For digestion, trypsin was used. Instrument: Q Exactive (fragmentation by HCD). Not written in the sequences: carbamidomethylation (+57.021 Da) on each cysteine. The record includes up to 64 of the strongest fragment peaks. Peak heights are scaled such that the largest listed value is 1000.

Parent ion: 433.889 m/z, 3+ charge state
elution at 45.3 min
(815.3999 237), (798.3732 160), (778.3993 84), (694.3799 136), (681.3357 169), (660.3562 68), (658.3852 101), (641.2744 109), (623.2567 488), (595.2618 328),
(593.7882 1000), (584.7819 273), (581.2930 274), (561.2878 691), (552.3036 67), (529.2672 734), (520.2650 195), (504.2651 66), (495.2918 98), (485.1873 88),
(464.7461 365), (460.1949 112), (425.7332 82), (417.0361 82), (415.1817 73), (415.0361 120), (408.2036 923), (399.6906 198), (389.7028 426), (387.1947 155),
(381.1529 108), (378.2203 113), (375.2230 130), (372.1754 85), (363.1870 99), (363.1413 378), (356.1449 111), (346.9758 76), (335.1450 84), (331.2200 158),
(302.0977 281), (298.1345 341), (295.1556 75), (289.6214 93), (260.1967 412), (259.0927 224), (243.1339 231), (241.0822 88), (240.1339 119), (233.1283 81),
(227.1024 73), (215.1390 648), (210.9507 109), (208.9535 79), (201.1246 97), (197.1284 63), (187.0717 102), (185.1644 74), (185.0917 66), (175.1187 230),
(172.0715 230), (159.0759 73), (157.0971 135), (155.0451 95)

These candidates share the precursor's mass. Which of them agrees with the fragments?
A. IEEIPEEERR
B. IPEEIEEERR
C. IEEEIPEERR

Candidate A: IEEIPEEERR. b and y ion matches: 10 for A, 4 for B and 8 for C.

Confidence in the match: 99%
Marked peaks: 175.12 [y1] | 331.22 [y2] | 295.16 [y4(2+)] | 815.40 [y6] | 408.20 [y6(2+)] | 464.75 [y7(2+)] | 529.27 [y8(2+)] | 593.79 [y9(2+)] | 243.13 [b2] | 372.18 [b3] | 798.37 [y6-17] | 399.69 [y6-17(2+)] | 520.27 [y8-18(2+)] | 584.78 [y9-18(2+)] | 215.14 [a2] | 227.10 [int. PE] | 241.08 [int. EE-18] | 259.09 [int. EE] | 356.14 [int. PEE] | 485.19 [int. PEEE]